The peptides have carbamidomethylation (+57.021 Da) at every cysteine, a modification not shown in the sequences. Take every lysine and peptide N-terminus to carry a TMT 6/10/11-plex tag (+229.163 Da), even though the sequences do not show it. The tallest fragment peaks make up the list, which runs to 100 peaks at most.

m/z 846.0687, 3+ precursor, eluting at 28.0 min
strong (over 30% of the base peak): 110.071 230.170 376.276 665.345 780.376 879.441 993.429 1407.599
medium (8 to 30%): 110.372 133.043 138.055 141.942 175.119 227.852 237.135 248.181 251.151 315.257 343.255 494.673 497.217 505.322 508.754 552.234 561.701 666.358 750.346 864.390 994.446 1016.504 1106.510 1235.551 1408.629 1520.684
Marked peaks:
| m/z | ion |
|---|---|
| 376.276 | y1 |
| 505.322 | y2 |
| 665.345 | y3 |
| 780.376 | y4 |
| 879.441 | y5 |
| 1016.504 | y6 |
| 508.754 | y6(2+) |
| 343.255 | b1 |
| 750.346 | b4 |
| 864.390 | b5 |
| 993.429 | b6 |
| 1106.510 | b7 |
| 1235.551 | b8 |
| 1407.599 | b10 |
| 1520.684 | b11 |
| 315.257 | a1 |
| 237.135 | internal HV |
| 251.151 | internal LH |
| 110.071 | imm. H |
| 133.043 | imm. C(cam) |
| 230.170 | tag ion |
Putative peptide: ICSCNEIEGDLHVDCEK 0.99
Molecular formula: C98[13C]8H172N26[15N]2O37S3 | Monoisotopic mass: 2535.1809 Da | Precursor error: +1.3 ppm | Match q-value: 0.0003 | Species: Homo sapiens | Precursor neutral mass: 2535.184 Da

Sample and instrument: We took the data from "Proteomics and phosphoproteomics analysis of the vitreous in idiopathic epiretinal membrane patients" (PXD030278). Organism of origin: Homo sapiens. Sample conditions: material: vitreous humor. Cleavage enzyme: trypsin. Fragmentation was carried out by HCD, with Orbitrap Exploris 480 as the instrument.